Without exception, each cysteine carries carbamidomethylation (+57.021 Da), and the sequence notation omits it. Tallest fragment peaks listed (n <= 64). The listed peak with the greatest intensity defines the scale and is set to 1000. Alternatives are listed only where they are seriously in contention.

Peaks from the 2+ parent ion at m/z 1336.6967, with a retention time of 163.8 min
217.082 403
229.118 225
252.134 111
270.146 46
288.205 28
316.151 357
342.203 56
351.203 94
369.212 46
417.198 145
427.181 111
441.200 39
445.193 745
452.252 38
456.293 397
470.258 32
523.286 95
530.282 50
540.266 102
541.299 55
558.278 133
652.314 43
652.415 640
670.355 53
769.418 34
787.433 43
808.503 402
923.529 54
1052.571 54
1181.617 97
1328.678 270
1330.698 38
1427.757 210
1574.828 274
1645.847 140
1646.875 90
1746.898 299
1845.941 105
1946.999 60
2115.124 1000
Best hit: SEVEIPATVTAFVFEEDGVPVPALR [99%]
Mods: none
Precursor mass error: +1.6 ppm
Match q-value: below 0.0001
From protein: Beta-adducin (Add2, Q9QYB8)
Taxon: Mus musculus
Measured neutral mass: 2671.379 Da
Peak identities: y20+ (2115.124), b4+ (445.193), y6+ (652.415), b2+ (217.082), y8+ (808.503), y4+ (456.293), b3+ (316.151), y16+ (1746.898), y14+ (1574.828), y12+ (1328.678), int. EV (229.118), y13+ (1427.757), a4+ (417.198), y15+ (1645.847), b5+ (558.278), int. PAT-H2O (252.134), b4-H2O+ (427.181), b5-H2O+ (540.266), y11+ (1181.617), y18+ (1946.999), int. VEI (342.203), int. PATVTA (541.299), y10+ (1052.571), y9+ (923.529), a5+ (530.282), int. PATV (369.212), int. PAT (270.146), int. PATVT (470.258), y2+ (288.205)

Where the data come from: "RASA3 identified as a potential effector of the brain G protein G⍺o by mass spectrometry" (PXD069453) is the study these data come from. This one is from Mus musculus. Sample details: material: whole brain lysate immunoprecipitate; treatment: control IgG IP; extract: gel plug in-gel tryptic digest. Protease used: trypsin. The spectra were recorded on Q Exactive Plus.